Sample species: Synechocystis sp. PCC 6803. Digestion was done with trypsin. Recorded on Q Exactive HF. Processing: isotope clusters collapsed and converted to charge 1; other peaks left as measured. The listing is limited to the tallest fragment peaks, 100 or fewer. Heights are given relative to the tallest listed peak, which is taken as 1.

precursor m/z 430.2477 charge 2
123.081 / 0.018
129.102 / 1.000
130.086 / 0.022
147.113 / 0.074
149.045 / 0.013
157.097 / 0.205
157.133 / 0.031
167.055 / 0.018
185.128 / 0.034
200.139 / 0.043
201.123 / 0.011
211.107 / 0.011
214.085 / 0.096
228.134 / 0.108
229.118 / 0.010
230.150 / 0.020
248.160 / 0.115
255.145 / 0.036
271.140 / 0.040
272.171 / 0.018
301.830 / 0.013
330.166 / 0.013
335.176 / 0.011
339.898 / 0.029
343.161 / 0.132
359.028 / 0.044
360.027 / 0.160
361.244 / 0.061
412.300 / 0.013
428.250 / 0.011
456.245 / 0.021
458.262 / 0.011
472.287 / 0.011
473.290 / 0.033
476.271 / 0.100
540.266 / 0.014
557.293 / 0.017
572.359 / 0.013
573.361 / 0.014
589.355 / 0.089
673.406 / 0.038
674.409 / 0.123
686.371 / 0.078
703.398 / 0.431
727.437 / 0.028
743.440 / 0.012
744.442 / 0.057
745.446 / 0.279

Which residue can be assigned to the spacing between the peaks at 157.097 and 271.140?
The gap is 114.043, which matches asparagine (N), residue mass 114.043.

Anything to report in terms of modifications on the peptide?
No, none to report.

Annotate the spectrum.
y1 +K at 147.11; y2 +T at 248.16; y3 +I at 361.24; y4 +D at 476.27; y5 +L at 589.36; y6 +N at 703.40; b2 +GV at 157.10; b3 +N at 271.14; y1-17 at 130.09; y2-18 at 230.15; y4-18 at 458.26; y6-17 at 686.37; a2 at 129.10; NL-28 internal at 200.14; LD-28 internal at 201.12; NL internal at 228.13; LD internal at 229.12; DIT internal at 330.17; NLD internal at 343.16; NLDI internal at 456.25

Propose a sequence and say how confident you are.
GVNLDITK, 99%

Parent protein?
Bicarbonate-binding protein CmpA (cmpA, Q55460), residues 164 to 171.

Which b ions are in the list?
b2 and b3.

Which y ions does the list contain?
y1, y2, y3, y4, y5 and y6.